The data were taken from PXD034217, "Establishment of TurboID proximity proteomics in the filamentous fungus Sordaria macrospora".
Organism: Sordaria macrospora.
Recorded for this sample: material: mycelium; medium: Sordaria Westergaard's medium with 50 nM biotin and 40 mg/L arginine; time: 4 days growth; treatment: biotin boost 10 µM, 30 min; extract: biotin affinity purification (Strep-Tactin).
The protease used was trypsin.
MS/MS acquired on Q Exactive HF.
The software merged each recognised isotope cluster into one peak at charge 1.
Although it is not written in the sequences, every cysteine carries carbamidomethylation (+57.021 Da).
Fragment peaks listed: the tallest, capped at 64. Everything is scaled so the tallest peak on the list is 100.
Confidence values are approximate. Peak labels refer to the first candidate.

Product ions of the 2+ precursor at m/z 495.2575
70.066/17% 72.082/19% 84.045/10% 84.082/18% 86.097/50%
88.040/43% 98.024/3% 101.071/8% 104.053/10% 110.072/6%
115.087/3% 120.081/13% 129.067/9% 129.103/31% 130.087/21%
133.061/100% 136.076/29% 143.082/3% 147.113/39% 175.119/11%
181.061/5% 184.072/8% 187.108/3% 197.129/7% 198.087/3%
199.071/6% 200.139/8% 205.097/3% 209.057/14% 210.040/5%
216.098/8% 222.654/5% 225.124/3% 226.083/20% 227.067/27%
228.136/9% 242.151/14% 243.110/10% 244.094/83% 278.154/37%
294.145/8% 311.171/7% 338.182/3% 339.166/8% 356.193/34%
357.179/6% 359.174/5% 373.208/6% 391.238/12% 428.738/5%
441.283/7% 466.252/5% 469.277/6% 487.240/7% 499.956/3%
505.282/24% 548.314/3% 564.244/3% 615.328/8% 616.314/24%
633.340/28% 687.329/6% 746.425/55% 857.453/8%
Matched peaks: 147.113 is y1; 278.154 is y2; 391.238 is y3; 505.282 is y4; 633.340 is y5; 746.425 is y6; 244.094 is b2; 357.179 is b3; 129.103 is y1-H2O; 130.087 is y1-NH3; 616.314 is y5-NH3; 857.453 is y7-NH3; 226.083 is b2-H2O; 227.067 is b2-NH3; 339.166 is b3-H2O; 88.040 is a1; 216.098 is a2; 200.139 is int(NI-CO); 228.136 is int(NI); 242.151 is int(QL); 243.110 is int(QN); 356.193 is int(LQN); 359.174 is int(NIM); 469.277 is int(LQNI); 84.045 is imm Q-NH3; 84.082 is imm K-NH3; 86.097 is imm L/I; 101.071 is imm Q; 104.053 is imm M
ID: DQLQNIMK
Confidence in the match: 0.99
Modifications: none | Error: -0.7 ppm | Bonds covered: 6 of 7 | Organism: Sordaria macrospora | Measured neutral mass: 988.500 Da | Order not shown by the fragments: D1-Q2